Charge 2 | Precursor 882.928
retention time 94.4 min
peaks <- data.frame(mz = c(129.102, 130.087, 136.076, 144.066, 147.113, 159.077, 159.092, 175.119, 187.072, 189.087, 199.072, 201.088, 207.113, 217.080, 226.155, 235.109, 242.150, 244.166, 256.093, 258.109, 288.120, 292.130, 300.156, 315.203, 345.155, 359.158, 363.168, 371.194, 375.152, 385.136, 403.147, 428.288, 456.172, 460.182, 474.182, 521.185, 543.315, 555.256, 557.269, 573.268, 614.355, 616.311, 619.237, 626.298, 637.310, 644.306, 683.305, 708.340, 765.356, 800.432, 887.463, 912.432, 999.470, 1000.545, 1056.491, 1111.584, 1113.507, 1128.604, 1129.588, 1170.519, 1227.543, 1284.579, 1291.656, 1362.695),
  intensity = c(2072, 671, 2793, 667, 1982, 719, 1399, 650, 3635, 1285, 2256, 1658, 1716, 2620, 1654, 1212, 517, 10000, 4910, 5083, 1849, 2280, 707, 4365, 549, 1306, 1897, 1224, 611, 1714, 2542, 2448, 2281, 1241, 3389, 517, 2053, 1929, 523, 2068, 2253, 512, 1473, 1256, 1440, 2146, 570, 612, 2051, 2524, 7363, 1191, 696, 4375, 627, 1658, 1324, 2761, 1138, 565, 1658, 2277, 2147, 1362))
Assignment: DTGEAYQISWADLAPK (99%)
Chemical formula: C79H117N19O27; Monoisotopic mass: 1763.8366 Da; Measured neutral mass: 1763.841 Da; Residues whose order the peaks leave open: D1-T2, G3-E4
Ions assigned: 147.113 -> y1; 244.166 -> y2; 315.203 -> y3; 428.288 -> y4; 543.315 -> y5; 614.355 -> y6; 800.432 -> y7; 887.463 -> y8; 1000.545 -> y9; 1128.604 -> y10; 1291.656 -> y11; 1362.695 -> y12; 217.080 -> b2; 403.147 -> b4; 474.182 -> b5; 129.102 -> y1-H2O; 130.087 -> y1-NH3; 226.155 -> y2-H2O; 1111.584 -> y10-NH3; 199.072 -> b2-H2O; 256.093 -> b3-H2O; 385.136 -> b4-H2O; 456.172 -> b5-H2O; 619.237 -> b6-H2O; 189.087 -> a2; 375.152 -> a4; 159.077 -> internal TG; 187.072 -> internal GE; 201.088 -> internal EA; 242.150 -> internal QI; 258.109 -> internal GEA; 288.120 -> internal TGE; 292.130 -> internal YQ; 300.156 -> internal ADL; 345.155 -> internal SWA; 359.158 -> internal TGEA; 363.168 -> internal AYQ; 371.194 -> internal ADLA; 460.182 -> internal SWAD; 136.076 -> imm(Y); 159.092 -> imm(W)
Further peaks fit a co-eluting peptide: FSSC[+57.0215]GGGGGSFGAGGGFGSR, charge 2, m/z 883.37; its peaks: 175.119 -> y1; 235.109 -> b2; 637.310 -> y7; 708.340 -> y8; 912.432 -> y10; 999.470 -> y11; 1056.491 -> y12; 1113.507 -> y13; 1284.579 -> y16

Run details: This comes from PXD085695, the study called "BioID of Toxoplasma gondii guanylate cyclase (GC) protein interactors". Organism: Toxoplasma gondii RH. Sample conditions: strain: RH; material: tachyzoites (purified from human foreskin fibroblasts); treatment: biotin 160 µM; time: 18 h; medium: D10 medium on human foreskin fibroblasts; extract: streptavidin pull-down of biotinylated proteins, on-bead trypsin digest. For digestion, trypsin was used. The spectra were recorded on Q Exactive.